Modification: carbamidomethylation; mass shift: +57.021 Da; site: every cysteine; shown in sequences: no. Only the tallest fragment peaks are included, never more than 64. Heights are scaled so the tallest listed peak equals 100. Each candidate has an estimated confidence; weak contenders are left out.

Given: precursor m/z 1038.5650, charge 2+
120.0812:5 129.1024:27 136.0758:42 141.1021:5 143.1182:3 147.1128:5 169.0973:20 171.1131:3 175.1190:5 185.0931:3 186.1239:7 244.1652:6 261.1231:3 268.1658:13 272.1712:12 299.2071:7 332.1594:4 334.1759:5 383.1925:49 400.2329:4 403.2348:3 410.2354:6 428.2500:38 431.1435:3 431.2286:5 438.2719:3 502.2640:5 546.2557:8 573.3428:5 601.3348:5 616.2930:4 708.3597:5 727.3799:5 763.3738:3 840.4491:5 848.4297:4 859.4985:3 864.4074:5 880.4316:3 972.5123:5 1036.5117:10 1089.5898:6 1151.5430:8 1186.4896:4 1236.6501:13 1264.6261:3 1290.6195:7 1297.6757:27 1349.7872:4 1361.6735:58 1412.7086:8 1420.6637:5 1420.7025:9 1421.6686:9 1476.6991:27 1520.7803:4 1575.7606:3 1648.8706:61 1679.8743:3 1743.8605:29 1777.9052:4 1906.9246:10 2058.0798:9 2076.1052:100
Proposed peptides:
1. LGKEPMALFTESGIRDLAK	secure
PTMs: none | Chemical formula: C92H154N24O28S | Bonds covered: 9 of 18 | Organism: Brachypodium distachyon | Precursor neutral mass: 2075.115 Da | Order not shown by the fragments: L1-G2, P5-A7, T10-E11, S12-G13, I14-A18
Peak identities: 120.0812 is imm(F) | 129.1024 is y1-H2O | 143.1182 is a2 | 147.1128 is y1 | 171.1131 is b2 | 299.2071 is b3 | 410.2354 is b4-H2O | 428.2500 is b4 | 727.3799 is b7 | 859.4985 is y8 | 1089.5898 is y10 | 1236.6501 is y11 | 1361.6735 is b13 | 1648.8706 is y15 | 1777.9052 is y16 | 2076.1052 is prec

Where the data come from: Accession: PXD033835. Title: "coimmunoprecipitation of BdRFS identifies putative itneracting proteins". Taxon: Brachypodium distachyon. Co-IP eluates run briefly on 12.5% SDS-PAGE, excised as single band, reduced, alkylated, in-gel trypsin digested; nanoLC on C18 PepMap 25 cm, 30 min gradient; Q Exactive HF-X top-15 DDA with HCD. Conditions of this sample: material: leaf; health: healthy; extract: co-immunoprecipitation eluate, in-gel trypsin digest. Protease: trypsin. Charge deconvolution was applied to those fragments whose charge was readable.